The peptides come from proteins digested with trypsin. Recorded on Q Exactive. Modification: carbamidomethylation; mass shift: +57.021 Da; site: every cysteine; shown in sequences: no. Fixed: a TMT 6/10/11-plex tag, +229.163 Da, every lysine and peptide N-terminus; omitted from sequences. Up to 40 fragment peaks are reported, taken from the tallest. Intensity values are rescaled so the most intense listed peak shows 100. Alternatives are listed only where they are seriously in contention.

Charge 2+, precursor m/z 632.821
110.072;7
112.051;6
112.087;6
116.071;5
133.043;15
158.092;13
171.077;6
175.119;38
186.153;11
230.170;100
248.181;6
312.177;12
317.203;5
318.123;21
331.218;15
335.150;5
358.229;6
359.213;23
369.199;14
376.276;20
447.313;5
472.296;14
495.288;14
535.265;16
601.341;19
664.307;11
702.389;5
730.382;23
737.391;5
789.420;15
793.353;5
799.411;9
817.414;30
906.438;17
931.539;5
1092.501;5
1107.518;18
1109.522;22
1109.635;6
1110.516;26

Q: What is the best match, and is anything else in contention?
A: ELEESICR
Certainty: 0.99

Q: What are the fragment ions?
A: 112.087 is imm(R-NH3), 133.043 is imm(C(cam)), 158.092 is y1-NH3, 175.119 is y1, 230.170 is tag ion, 318.123 is y2-NH3, 331.218 is a1, 335.150 is y2, 359.213 is b1, 472.296 is b2, 535.265 is y4, 601.341 is b3, 664.307 is y5, 702.389 is a4, 730.382 is b4, 789.420 is a5, 793.353 is y6, 799.411 is b5-H2O, 817.414 is b5, 906.438 is y7

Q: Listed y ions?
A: y1, y2, y4, y5, y6 and y7.

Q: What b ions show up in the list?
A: b1, b2, b3, b4 and b5.

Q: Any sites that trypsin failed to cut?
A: There are none.

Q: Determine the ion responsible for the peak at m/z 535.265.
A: m/z 535.265 = y4; the last 4 residues (SICR), charge 1+.